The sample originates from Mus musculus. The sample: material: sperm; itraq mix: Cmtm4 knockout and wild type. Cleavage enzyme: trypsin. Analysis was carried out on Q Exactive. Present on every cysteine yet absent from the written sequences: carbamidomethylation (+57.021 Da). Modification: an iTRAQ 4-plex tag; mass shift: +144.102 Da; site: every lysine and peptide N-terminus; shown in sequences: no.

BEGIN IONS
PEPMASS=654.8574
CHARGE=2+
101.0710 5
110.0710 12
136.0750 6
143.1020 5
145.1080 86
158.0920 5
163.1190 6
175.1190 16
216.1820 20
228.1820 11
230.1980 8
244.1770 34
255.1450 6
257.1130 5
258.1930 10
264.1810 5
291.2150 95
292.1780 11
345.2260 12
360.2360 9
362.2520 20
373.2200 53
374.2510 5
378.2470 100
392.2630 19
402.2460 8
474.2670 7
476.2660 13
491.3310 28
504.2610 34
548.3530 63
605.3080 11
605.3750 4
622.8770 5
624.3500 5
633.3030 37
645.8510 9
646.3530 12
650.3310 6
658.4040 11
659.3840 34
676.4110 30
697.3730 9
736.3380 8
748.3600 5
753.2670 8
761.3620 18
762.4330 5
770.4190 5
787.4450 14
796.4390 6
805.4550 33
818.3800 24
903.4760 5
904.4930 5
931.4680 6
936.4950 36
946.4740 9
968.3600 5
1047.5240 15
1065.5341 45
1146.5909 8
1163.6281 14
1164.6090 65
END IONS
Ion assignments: y1 +K 291.2150 | y2 +S 378.2470 | y3 +L 491.3310 | y4 +G 548.3530 | y5 +Q 676.4110 | y6 +E 805.4550 | y7 +M 936.4950 | y8 +E 1065.5341 | b1 +V 244.1770 | b2 +E 373.2200 | b3 +M 504.2610 | b4 +E 633.3030 | b5 +Q 761.3620 | b6 +G 818.3800 | b7 +L 931.4680 | y2-H2O 360.2360 | y5-H2O 658.4040 | y5-NH3 659.3840 | y6-H2O 787.4450 | y8-H2O 1047.5240 | a1 216.1820 | a2 345.2260 | a3 476.2660 | a4 605.3080 | a7 903.4760 | prec-H2O^2+ 645.8510 | imm. Q 101.0710 | tag ion 145.1080 | prec-H2O^2+ isotope 646.3530
Top candidate: VEMEQGLSK, 0.99
Modifications: only the fixed ones; Formula: C50[13C]6H97N13[15N]2O18S; Error: +0.3 ppm; Backbone bonds with an ion: 8 of 8; Precursor neutral mass: 1307.700 Da; Stretches of unproven order: none